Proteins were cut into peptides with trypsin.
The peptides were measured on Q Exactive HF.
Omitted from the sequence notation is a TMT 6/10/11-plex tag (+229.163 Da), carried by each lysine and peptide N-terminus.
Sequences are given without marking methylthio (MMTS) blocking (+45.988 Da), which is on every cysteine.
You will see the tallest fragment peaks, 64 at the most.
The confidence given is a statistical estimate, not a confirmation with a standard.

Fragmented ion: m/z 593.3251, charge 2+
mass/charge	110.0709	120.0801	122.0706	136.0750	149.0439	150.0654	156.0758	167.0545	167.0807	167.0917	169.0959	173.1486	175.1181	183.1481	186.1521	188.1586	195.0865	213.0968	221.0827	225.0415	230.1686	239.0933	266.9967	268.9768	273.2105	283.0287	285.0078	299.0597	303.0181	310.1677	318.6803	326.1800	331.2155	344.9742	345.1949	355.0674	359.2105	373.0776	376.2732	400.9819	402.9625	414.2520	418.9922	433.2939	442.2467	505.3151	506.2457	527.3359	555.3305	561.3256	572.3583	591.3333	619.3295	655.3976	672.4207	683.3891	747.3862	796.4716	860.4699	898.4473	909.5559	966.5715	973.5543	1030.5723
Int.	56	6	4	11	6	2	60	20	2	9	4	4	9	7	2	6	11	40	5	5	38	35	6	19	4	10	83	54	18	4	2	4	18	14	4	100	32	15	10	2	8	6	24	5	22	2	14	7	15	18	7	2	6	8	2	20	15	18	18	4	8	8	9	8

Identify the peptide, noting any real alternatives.
EM(+15.99)LQLLGH [99%]

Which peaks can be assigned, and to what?
y1 at 156.08; imm H at 110.07; y2 at 213.10; whole tag at 230.17; b1 at 359.21; b2-CH4SO at 442.25; b4-CH4SO at 683.39; b5-CH4SO at 796.47; b5 at 860.47; a1 at 331.22; p-CH4SO++ at 561.33; b4 at 747.39; b3-CH4SO at 555.33; b2 at 506.25; y2-H2O at 195.09; b6 at 973.55; b6-CH4SO at 909.56; b7 at 1030.57; b7-CH4SO at 966.57; b3 at 619.33; y3 at 326.18; a3 at 591.33

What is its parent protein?
NADPH:adrenodoxin oxidoreductase, mitochondrial (Fdxr, P56522, Rattus norvegicus), residues 487 to 494.

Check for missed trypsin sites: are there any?
There are none.

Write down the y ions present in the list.
y1, y2 and y3.